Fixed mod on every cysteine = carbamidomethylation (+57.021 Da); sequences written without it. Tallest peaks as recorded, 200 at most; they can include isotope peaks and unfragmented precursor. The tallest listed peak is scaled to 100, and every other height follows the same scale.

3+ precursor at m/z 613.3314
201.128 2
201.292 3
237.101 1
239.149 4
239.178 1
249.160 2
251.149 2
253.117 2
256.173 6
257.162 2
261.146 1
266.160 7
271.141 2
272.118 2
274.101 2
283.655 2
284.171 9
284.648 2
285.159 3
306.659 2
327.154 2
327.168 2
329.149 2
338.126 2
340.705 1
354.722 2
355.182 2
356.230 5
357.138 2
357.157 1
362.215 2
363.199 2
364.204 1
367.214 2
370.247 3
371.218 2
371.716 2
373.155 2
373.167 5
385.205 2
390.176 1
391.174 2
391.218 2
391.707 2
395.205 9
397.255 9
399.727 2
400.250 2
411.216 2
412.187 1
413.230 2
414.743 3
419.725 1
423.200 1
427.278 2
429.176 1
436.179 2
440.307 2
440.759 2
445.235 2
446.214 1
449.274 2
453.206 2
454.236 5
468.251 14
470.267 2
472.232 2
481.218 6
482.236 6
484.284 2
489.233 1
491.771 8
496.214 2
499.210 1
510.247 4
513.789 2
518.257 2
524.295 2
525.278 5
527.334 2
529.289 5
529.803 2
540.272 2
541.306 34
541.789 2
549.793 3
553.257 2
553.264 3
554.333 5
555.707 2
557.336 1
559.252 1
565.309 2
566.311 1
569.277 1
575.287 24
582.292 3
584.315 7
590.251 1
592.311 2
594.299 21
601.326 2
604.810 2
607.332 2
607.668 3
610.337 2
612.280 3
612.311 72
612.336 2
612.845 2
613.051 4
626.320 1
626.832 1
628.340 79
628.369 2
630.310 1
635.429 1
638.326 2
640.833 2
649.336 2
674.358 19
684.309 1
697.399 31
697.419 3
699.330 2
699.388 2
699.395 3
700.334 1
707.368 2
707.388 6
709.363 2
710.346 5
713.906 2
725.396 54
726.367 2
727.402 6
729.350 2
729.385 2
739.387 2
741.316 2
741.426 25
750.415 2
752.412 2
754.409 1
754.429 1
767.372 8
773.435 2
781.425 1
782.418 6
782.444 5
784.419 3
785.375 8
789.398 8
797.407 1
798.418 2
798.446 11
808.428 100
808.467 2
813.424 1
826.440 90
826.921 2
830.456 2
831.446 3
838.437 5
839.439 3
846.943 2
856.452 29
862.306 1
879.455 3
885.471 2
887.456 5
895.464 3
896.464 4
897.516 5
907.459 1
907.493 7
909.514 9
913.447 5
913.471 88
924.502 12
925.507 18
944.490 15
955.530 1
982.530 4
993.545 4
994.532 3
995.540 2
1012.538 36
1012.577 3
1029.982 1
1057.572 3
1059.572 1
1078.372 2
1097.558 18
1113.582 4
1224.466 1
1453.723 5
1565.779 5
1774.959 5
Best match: VRPDGSITVGDLSGSIHK
Chance of being right: 0.99
Other candidates: none close
Modifications: none
Formula: C78H132N24O27
Calculated monoisotopic mass: 1836.9694 Da
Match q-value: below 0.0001
Species: Caulobacter vibrioides
Neutral mass: 1836.972 Da
Interpreted peaks:
- 239.149: b2-NH3
- 251.149: IH internal
- 256.173: b2
- 266.160: y2-H2O
- 284.171: y2
- 306.659: b6++
- 357.138: PDGS internal
- 362.215: y7-H2O++
- 363.199: b7++
- 371.218: y7++
- 385.205: VGDL internal
- 395.205: GSIH internal
- 397.255: y3
- 419.725: y8-H2O++
- 468.251: b4
- 484.284: y4
- 491.771: b10++
- 525.278: b5
- 540.272: b11-H2O++
- 541.306: y5
- 594.299: b6-H2O
- 607.332: p-H2O+++
- 607.668: p-H2O+++ M+1
- 610.337: y6-H2O
- 628.340: y6
- 640.833: b13-NH3++
- 649.336: b13++
- 697.399: a7
- 707.388: b7-H2O
- 725.396: b7
- 741.426: y7
- 798.446: a8
- 808.428: b8-H2O
- 826.440: b8
- 838.437: y8-H2O
- 839.439: y8-H2O M+1
- 856.452: y8
- 895.464: y9-H2O
- 897.516: a9
- 907.493: b9-H2O
- 913.471: y9
- 925.507: b9
- 982.530: b10
- 994.532: y10-H2O
- 995.540: y10-H2O M+1
- 1012.538: y10
- 1097.558: b11
- 1113.582: y11
- 1565.779: y16-NH3

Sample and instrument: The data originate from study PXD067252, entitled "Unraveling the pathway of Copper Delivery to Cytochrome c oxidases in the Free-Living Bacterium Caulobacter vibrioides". This one is from Caulobacter vibrioides NA1000. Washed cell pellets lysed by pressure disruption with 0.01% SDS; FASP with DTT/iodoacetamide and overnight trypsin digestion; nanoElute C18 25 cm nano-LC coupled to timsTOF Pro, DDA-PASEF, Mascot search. The sample: strain: NA1000; material: whole cells. The digesting enzyme was trypsin. Analysis was carried out on timsTOF Pro.